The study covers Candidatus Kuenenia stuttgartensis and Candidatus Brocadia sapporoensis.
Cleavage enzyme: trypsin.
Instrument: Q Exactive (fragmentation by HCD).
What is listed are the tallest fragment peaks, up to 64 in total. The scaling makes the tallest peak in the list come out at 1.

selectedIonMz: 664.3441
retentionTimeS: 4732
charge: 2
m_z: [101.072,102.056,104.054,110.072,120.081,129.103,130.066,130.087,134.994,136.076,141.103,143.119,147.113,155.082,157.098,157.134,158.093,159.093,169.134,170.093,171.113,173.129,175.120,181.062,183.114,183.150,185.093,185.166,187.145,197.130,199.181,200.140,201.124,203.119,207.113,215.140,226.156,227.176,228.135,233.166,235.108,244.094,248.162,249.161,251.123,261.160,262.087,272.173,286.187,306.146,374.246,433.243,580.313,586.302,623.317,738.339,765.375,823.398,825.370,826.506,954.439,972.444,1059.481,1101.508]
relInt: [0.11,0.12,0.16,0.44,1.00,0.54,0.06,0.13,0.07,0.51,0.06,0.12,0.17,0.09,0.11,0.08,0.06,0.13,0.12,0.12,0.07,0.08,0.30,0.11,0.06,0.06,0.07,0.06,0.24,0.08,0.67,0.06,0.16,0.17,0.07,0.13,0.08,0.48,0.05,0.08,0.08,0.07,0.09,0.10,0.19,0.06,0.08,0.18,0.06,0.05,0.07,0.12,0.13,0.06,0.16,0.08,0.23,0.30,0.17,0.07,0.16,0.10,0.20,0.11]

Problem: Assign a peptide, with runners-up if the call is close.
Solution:
  LLFMGGEFGQTK	confident, 99%

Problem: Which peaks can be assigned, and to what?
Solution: y1 = 147.113 | y2 = 248.162 | y4 = 433.243 | y5 = 580.313 | y8 = 823.398 | y9 = 954.439 | y10 = 1101.508 | b2 = 227.176 | b3 = 374.246 | y1-H2O = 129.103 | y1-NH3 = 130.087 | a2 = 199.181 | GGE internal = 244.094 | immonium Q = 101.072 | immonium E = 102.056 | immonium M = 104.054 | immonium F = 120.081

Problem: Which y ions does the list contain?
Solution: y1, y2, y4, y5, y8, y9 and y10.

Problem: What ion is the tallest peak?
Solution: The identity of the m/z 120.081 peak is immonium F: the immonium ion of phenylalanine.